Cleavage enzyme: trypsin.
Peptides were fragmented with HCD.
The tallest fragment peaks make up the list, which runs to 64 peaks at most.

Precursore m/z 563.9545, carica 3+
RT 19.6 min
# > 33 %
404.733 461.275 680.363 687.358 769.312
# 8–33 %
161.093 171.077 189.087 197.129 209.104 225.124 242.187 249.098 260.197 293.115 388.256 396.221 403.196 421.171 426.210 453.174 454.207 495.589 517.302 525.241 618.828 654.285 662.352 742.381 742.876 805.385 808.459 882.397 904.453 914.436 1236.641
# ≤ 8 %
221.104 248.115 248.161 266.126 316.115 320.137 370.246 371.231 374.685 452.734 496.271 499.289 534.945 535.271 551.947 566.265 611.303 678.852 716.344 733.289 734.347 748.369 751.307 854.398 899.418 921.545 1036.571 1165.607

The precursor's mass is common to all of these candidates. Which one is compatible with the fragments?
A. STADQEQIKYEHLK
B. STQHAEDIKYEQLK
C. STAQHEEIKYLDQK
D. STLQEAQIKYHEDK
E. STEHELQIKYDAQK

B = STQHAEDIKYEQLK. Totals of matched b and y ions: 2 for A, 19 for B, 5 for C, 1 for D and 1 for E.

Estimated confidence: firm, 99%
Labelled peaks: y2 (260.197); y3 (388.256); y4 (517.302); y5 (680.363); y6 (808.459); y6^2 (404.733); y7 (921.545); y7^2 (461.275); y8 (1036.571); y9 (1165.607); y10 (1236.641); y10^2 (618.828); y11^2 (687.358); y13^3 (534.945); b2 (189.087); b4 (454.207); b5 (525.241); b6 (654.285); b7 (769.312); b8 (882.397); y2-18 (242.187); y3-18 (370.246); y3-17 (371.231); y4-18 (499.289); y5-18 (662.352); y6-17^2 (396.221); y12-18^2 (742.381); y12-17^2 (742.876); b2-18 (171.077); b7-18 (751.307); a2 (161.093); a4 (426.210); a8 (854.398); int(HA) (209.104); int(QH) (266.126); int(YE) (293.115); int(AED) (316.115); int(YEQ) (421.171); int(HAED) (453.174)